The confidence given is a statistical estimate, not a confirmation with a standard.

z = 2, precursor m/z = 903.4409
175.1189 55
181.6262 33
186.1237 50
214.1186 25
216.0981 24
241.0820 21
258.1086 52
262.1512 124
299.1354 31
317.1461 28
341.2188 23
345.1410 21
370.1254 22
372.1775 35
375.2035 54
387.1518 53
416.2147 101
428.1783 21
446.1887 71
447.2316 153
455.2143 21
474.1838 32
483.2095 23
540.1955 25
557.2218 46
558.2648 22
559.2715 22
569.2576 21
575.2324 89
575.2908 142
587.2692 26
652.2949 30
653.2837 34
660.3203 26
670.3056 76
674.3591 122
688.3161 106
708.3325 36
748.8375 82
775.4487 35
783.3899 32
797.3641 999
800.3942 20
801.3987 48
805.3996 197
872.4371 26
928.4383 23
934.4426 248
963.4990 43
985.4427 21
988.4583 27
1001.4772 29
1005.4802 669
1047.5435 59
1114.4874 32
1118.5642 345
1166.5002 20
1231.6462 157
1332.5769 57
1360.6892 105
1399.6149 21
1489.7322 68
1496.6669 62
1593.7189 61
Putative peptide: TSQEELIAEMVQGQSR
Confidence in the match: secure, 99%
Alternatives: none
Formula: C73H124N22O29S
Monoisotopic mass: 1804.8625 Da
Mass error: +2.6 ppm
Matched intensity: 61%
Backbone bonds with an ion: 12 of 15
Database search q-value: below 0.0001
Protein match: Zinc finger CCCH domain-containing protein 14 (Zc3h14, A0A8C2M7M1)
Protein positions: 389-404
Observed mass: 1804.867 Da
Assigned peaks: 175.12 -> y1, 262.15 -> y2, 447.23 -> y4, 575.29 -> y5, 674.36 -> y6, 805.40 -> y7, 934.44 -> y8, 1005.48 -> y9, 1118.56 -> y10, 1231.65 -> y11, 1360.69 -> y12, 1489.73 -> y13, 317.15 -> b3, 446.19 -> b4, 575.23 -> b5, 688.32 -> b6, 801.40 -> b7, 872.44 -> b8, 1001.48 -> b9, 558.26 -> y5-17, 988.46 -> y9-17, 800.39 -> y14-18^2, 299.14 -> b3-18, 428.18 -> b4-18, 557.22 -> b5-18, 670.31 -> b6-18, 783.39 -> b7-18, 660.32 -> a6, 216.10 -> int(SQ), 258.11 -> int(QE), 345.14 -> int(SQE), 372.18 -> int(EEL), 387.15 -> int(QEE), 474.18 -> int(SQEE)
Probable second peptide in the scan: NVPPGLDEYNPFSDSR [z=2] - 214.12 -> b2, 708.33 -> y6, 985.44 -> y8, 1114.49 -> y9, 1399.61 -> y12, 1496.67 -> y13, 1593.72 -> y14

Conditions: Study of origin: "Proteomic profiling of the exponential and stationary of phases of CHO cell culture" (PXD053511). Species of origin: Cricetulus griseus. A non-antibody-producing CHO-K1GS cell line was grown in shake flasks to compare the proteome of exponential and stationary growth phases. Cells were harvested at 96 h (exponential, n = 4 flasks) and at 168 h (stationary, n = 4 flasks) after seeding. Recorded for this sample: strain: CHO-K1GS (non-antibody producing); material: cell pellet; medium: CD FortiCHO with 4 mM L-glutamine; treatment: cycloheximide before harvest; dose: 100 µg/ml for 5 min; time: 96 h (exponential phase). Digestion was done with trypsin. The spectra come from Orbitrap Eclipse, and fragmentation was by HCD.